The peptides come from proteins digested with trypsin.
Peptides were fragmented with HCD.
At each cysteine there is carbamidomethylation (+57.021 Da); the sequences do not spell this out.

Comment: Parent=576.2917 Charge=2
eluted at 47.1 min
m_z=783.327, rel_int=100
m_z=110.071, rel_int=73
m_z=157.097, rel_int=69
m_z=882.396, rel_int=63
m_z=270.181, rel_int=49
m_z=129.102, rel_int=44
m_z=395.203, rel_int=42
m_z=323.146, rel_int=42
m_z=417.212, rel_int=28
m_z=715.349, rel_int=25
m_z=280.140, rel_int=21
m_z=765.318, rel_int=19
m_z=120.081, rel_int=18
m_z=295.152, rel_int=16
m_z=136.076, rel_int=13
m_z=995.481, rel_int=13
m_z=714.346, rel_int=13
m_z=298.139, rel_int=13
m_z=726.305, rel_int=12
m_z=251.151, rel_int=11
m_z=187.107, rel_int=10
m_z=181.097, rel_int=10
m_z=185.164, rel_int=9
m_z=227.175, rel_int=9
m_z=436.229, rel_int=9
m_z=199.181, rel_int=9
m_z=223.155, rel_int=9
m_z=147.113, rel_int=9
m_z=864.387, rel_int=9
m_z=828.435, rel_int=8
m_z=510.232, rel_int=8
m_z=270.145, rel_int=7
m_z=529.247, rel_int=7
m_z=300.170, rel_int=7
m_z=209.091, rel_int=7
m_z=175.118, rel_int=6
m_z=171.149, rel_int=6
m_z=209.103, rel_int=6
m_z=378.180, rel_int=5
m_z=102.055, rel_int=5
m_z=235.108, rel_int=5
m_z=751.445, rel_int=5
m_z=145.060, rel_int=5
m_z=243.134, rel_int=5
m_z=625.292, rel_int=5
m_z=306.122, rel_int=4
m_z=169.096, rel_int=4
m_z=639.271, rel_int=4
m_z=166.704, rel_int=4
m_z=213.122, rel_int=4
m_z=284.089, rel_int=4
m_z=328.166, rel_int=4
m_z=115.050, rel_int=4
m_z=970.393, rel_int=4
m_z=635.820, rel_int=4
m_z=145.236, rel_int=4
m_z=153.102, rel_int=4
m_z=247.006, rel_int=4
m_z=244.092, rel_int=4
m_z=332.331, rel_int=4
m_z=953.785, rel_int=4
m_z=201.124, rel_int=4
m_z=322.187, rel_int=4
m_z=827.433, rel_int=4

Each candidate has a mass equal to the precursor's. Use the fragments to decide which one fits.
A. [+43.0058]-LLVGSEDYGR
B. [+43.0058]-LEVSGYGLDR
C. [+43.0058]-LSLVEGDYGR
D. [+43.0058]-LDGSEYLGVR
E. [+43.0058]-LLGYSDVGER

Candidate A: [+43.0058]-LLVGSEDYGR. Ion matches (b and y): 10 for A, 3 for B, 5 for C, 3 for D and 5 for E.

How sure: 99%
Assigned peaks: y7 783.327; b1 157.097; y8 882.396; b2 270.181; a1 129.102; y3 395.203; y7-H2O 765.318; Imm-Y 136.076; y9 995.481; y6 726.305; y8-H2O 864.387; y4 510.232; y1 175.118; y3-NH3 378.180; Imm-E 102.055; GS internal 145.060; y5 639.271